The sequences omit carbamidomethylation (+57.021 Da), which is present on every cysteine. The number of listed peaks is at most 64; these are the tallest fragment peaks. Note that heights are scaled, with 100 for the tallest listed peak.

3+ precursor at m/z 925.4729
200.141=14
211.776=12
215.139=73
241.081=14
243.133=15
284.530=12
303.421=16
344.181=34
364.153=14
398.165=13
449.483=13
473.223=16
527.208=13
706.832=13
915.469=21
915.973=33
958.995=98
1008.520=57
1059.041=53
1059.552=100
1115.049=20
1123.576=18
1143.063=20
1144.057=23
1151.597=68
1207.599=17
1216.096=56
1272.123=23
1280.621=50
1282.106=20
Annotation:
y17^2 915.469
y18^2 +S 958.995
y19^2 +V 1008.520
y20^2 +T 1059.041
y22^2 +GQ 1151.597
y23^2 +E 1216.096
y24^2 +E 1280.621
b2 +TL 215.139
b3 +E 344.181
b4 +E 473.223
y22-NH3^2 1143.063
y23-NH3^2 1207.599
y24-NH3^2 1272.123
internal LE 243.133
y17^2+i 915.973
Candidate sequences:
1. TLEEGQTVSFEIVEGNRGPQAANVTK, probability 90%
Monoisotopic mass: 2773.3883 Da; Mass error: +3.1 ppm; Intensity explained: 67%; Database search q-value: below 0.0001; From protein: CspB (BATR1942_02145, A0ABN3Z6G6); Measured neutral mass: 2773.397 Da

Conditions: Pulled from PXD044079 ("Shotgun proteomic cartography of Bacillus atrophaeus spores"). The sample under study is from Bacillus atrophaeus ATCC 9372. The protease here was trypsin. Which instrument? Q Exactive HF.